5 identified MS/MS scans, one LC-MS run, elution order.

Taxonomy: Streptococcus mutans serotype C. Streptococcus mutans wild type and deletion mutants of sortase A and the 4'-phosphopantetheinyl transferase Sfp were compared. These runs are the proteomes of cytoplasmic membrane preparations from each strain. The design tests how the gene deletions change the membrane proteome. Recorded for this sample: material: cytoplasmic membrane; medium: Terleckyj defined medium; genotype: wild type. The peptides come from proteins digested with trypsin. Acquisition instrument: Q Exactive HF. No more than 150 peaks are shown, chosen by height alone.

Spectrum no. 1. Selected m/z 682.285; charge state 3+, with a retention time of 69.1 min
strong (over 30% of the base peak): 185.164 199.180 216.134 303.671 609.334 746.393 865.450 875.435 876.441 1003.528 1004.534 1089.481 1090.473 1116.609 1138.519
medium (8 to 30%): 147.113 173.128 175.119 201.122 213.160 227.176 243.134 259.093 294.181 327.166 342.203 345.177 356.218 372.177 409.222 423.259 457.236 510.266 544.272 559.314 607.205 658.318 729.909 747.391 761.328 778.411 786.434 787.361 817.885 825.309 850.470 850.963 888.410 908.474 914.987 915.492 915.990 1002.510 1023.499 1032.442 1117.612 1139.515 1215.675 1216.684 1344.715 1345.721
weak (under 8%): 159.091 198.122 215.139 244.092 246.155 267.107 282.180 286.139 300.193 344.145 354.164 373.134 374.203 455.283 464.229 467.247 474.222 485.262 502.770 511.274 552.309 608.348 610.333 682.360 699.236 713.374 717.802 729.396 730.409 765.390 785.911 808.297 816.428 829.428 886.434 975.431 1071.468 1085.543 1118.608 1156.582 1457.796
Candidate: TNM[Oxidation]DEFAMGGSTENSYFK
Certainty: 90%
Chemical formula: C86H125N21O33S2
Intensity explained: 10%
Backbone bonds with an ion: 10 of 17
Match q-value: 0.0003
From protein: Glutamyl-tRNA(Gln) amidotransferase subunit A (gatA, Q8DSG5)
Protein's organism: Streptococcus mutans
Neutral mass: 2043.833 Da
Residues the ladder does not order: T1-E5, F6-A7, S15-Y16
Fragment matches:
y10: 1089.481
y6: 787.361
y5: 658.318
y7: 888.410
b7: 825.309
y2: 294.181
y1: 147.113
b5: 607.205
y4: 544.272
y8: 975.431
y10-H2O: 1071.468
Likely also present: SKEEILEVIKEHVTYAR (3+, m/z 682.04): y1 175.119, b2 216.134, y2 246.155, b3 345.177, y3 409.222, b4 474.222, y4 510.266, y5 609.334, y6 746.393, b7 829.428, y7 875.435, y8 1003.528, y9 1116.609, y10 1215.675

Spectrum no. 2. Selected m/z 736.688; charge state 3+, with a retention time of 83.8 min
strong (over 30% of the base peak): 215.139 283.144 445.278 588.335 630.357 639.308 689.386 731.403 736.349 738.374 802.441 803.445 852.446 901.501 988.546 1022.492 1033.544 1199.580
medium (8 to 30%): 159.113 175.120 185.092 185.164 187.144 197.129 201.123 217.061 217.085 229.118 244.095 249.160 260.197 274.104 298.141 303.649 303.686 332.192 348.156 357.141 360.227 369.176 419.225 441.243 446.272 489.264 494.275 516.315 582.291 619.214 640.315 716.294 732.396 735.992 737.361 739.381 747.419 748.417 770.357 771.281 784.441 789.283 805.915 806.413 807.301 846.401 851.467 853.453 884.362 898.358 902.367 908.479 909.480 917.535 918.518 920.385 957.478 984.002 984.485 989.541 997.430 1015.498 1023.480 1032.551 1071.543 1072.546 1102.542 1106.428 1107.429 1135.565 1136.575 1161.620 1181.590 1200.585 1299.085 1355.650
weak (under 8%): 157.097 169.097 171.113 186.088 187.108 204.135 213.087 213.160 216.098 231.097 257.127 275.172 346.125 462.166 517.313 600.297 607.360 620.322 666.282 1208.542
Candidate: ITDNMTGIYPSYYTVENVK
Certainty: 99%
Chemical formula: C99H150N22O33S
Intensity explained: 20%
Backbone bonds with an ion: 11 of 18
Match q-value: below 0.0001
From protein: Aminopeptidase (pepN, Q8DU26)
Protein's organism: Streptococcus mutans
Neutral mass: 2207.042 Da
Residues the ladder does not order: I1-T2, D3-G7, N17-K19
Fragment matches:
y12^2: 738.374
y7: 852.446
y6: 689.386
y10: 1199.580
b2: 215.139
y5: 588.335
y10 13C: 1200.585
y9: 1102.542
y8: 1015.498
y7 13C: 853.453
y3: 360.227
b7-NH3: 716.294
y4: 489.264
int YPS: 348.156
b2-H2O: 197.129
b8: 846.401
y10-H2O: 1181.590
a2: 187.144
y10^2: 600.297
int TDNM: 462.166

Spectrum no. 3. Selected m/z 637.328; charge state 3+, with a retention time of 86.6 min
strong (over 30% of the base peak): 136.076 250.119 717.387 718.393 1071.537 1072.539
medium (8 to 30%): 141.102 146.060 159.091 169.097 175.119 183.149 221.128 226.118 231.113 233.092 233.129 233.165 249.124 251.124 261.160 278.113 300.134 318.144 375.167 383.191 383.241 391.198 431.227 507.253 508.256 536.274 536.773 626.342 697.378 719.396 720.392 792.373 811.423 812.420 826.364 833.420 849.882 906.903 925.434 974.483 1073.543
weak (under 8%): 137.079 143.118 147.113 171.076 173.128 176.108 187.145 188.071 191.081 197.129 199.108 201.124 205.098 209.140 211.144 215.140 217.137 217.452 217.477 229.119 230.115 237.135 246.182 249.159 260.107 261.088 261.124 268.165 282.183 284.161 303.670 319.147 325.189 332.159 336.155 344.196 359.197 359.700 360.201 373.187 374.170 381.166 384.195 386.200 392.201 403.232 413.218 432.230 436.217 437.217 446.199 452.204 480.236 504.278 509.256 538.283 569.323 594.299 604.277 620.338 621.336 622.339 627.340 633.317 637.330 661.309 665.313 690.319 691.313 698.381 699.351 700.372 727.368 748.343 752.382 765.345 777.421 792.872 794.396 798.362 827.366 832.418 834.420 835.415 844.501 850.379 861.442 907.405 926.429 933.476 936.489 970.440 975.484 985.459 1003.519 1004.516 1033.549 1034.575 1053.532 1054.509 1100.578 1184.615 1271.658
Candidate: NYLFTSIPYNAGWHVK
Certainty: 99%
Chemical formula: C92H128N22O23
Intensity explained: 54%
Backbone bonds with an ion: 13 of 15
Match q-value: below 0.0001
From protein: YfhO family protein (IGS65_007115, A0AAX1K1C3)
Protein's organism: Streptococcus mutans
Neutral mass: 1908.962 Da
Residues the ladder does not order: N1-Y2, F4-T5
Fragment matches:
y9: 1071.537
a2: 250.119
imm. Y: 136.076
y9 13C: 1072.539
y7: 811.423
b3: 391.198
b2: 278.113
int FTS-H2O: 318.144
y9^2: 536.274
int FT-CO: 221.128
int PY-CO: 233.129
y3: 383.241
y8: 974.483
y5: 626.342
y9 13C2: 1073.543
y6: 697.378
int IP-CO: 183.149
int FT: 249.124
imm. W: 159.091
y7 13C: 812.420
int LF: 261.160
int PYN: 375.167
int LF-CO: 233.165
int FT-H2O: 231.113
a2 13C: 251.124
y9^2 13C: 536.773
int PY: 261.124
y1: 147.113
y9-NH3: 1054.509
imm. Y 13C: 137.079
y8 13C: 975.484
int IP: 211.144
int GWH: 381.166
int HV: 237.135
b3 13C: 392.201
int SI-CO: 173.128
y5 13C: 627.340
b3-H2O: 373.187
int SI: 201.124
y2: 246.182
y4: 569.323
y11: 1271.658
b2-NH3: 261.088
y6 13C: 698.381
b3-NH3: 374.170
y7-NH3: 794.396
int HV-CO: 209.140
y10: 1184.615
int FTS: 336.155
b8: 936.489
int FTS-H2O 13C: 319.147
int GWHV: 480.236
b2-H2O: 260.107
int AGWH: 452.204
Likely also present: LTQMGIYPAVDPLASSSR (3+, m/z 636.00): y1 175.119, b2 215.140, y4 436.217, y5 507.253, y6 620.338, y7 717.387, y8 832.418

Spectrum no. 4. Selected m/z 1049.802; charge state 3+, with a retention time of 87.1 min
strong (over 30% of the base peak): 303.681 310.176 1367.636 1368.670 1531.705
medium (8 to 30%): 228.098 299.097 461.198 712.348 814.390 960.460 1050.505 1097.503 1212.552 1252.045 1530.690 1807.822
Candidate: SSANTWNDSLTYNYYGVNHFTSSVEYK
Certainty: 90%
Chemical formula: C141H195N35O48
Intensity explained: 47%
Backbone bonds with an ion: 8 of 26
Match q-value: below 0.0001
From protein: YfhO family protein (IGS65_007115, A0AAX1K1C3)
Protein's organism: Streptococcus mutans
Neutral mass: 3146.384 Da
Residues the ladder does not order: S2-T5, W6-Y12, N13-Y15, G16-N18, F20-T21, S22-E25, Y26-K27
Fragment matches:
y2: 310.176
y12: 1367.636
y26^2: 1530.690
y8: 960.460
y15: 1807.822
b3-H2O: 228.098
b5: 461.198
y9: 1097.503
y6: 712.348

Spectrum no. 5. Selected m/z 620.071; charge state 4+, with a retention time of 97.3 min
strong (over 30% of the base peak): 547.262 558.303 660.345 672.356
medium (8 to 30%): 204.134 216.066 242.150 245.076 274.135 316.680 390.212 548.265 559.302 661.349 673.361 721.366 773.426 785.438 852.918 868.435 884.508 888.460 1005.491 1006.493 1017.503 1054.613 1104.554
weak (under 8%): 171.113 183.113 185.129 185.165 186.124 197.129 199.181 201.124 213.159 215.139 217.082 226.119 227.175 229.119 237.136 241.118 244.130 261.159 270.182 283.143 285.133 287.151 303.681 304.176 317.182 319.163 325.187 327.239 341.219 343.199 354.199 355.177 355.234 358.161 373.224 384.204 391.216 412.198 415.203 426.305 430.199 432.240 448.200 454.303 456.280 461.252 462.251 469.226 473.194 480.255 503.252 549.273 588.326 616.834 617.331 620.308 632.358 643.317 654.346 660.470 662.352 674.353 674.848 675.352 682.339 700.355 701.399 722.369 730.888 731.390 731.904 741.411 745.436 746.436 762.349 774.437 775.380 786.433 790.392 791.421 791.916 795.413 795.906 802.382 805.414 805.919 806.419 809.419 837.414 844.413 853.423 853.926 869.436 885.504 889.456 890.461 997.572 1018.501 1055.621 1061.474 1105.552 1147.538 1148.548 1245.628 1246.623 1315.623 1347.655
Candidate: FRQDILDEIDKVHFYPAWGK
Certainty: 99%
Chemical formula: C117H169N29O31
Intensity explained: 66%
Backbone bonds with an ion: 17 of 19
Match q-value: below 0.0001
From protein: Isoleucine--tRNA ligase (ileS, Q8DVD3)
Protein's organism: Streptococcus mutans
Neutral mass: 2476.255 Da
Residues the ladder does not order: F1-R2, G19-K20
Fragment matches:
b4: 547.262
b5: 660.345
y5: 558.303
b4 13C: 548.265
y3: 390.212
b7: 888.460
y8: 1005.491
y2: 204.134
b5 13C: 661.349
y6: 721.366
b4^2: 274.135
y14^2: 852.918
b8: 1017.503
y7: 868.435
y5 13C: 559.302
y8 13C: 1006.493
int DE: 245.076
b6: 773.426
y9: 1104.554
y11^2: 674.353
y6 13C: 722.369
b3: 432.240
y7 13C: 869.436
int DI: 229.119
b7 13C: 889.456
b2-NH3: 287.151
y14^2 13C: 853.423
y12^2: 730.888
y4: 461.252
b13^2: 805.414
int DK: 244.130
b8 13C: 1018.501
b2: 304.176
int PAWG: 412.198
int LDE: 358.161
b13^2 13C: 805.919
int PAW: 355.177
y13^2: 795.413
a6: 745.436
b10: 1245.628
int DE-CO: 217.082
int VH: 237.136
y8^2: 503.252
y10^2: 616.834
y9 13C: 1105.552
int DI-CO: 201.124
y2-H2O: 186.124
b5 13C2: 662.352
int IL-CO: 199.181
y3 13C: 391.216
y12^2 13C: 731.390
b10 13C: 1246.623
b4 13C2: 549.273
b13^2 13C2: 806.419
int DKVH: 480.255
b5-NH3: 643.317
int IL: 227.175
b7 13C2: 890.461
int HF: 285.133
y14^2 13C2: 853.926
y4 13C: 462.251
int DKV: 343.199
int IDKV: 456.280
a6 13C: 746.436
y14-NH3^2: 844.413
b3-NH3: 415.203
int HFY: 448.200
int VHF: 384.204